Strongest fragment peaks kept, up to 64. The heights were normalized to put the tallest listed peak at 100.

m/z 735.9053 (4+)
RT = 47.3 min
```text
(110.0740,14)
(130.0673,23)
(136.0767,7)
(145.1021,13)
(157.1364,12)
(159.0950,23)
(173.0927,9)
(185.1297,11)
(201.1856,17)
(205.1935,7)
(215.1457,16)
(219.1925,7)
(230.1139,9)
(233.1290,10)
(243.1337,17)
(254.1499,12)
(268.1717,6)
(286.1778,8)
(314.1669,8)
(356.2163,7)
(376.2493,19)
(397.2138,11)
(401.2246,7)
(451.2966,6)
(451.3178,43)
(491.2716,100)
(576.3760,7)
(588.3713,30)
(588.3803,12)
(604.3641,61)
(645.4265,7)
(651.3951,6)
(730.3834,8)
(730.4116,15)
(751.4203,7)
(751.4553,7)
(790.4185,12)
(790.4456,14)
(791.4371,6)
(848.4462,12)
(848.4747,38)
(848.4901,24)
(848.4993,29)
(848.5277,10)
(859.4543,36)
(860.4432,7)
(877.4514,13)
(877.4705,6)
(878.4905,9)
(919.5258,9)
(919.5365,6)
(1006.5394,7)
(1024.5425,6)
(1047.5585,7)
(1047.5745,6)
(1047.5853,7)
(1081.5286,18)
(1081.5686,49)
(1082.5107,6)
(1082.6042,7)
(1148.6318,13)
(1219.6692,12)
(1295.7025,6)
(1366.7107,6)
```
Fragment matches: 451.3178 y1, 588.3803 y2, 751.4553 y3, 848.4901 y4, 919.5258 y5, 1047.5853 y7, 1148.6318 y8, 1219.6692 y9, 376.2493 b1, 491.2716 b2, 604.3641 b3, 790.4456 b4, 877.4705 b5, 1024.5425 b6, 1081.5686 b7, 1295.7025 b9, 1366.7107 b10, 286.1778 y2-NH3^2, 859.4543 b5-H2O, 1006.5394 b6-H2O, 576.3760 a3, 173.0927 int TA, 185.1297 int AI, 230.1139 int ATG, 243.1337 int IE, 356.2163 int IEL, 110.0740 imm(H), 136.0767 imm(Y)
Candidate: [iTRAQ8plex]-ADIWSFGITAIELATGAAPYHK[iTRAQ8plex] 99%
Mods: an iTRAQ 8-plex tag on the N-terminus and an iTRAQ 8-plex tag on K22
Monoisotopic mass: 2939.6007 Da
Matched intensity: 55%
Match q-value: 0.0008
Protein match: Serine/threonine-protein kinase OSR1 (OXSR1, A0ABI7WPD7)
Location: 208-229
Species: Felis catus

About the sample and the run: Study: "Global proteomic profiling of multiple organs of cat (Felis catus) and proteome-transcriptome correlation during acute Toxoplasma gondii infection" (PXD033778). The biological material was derived from Felis catus. Recorded for this sample: time: 7 days post-infection. Digestion enzyme: trypsin. The peptides were measured on TripleTOF 5600.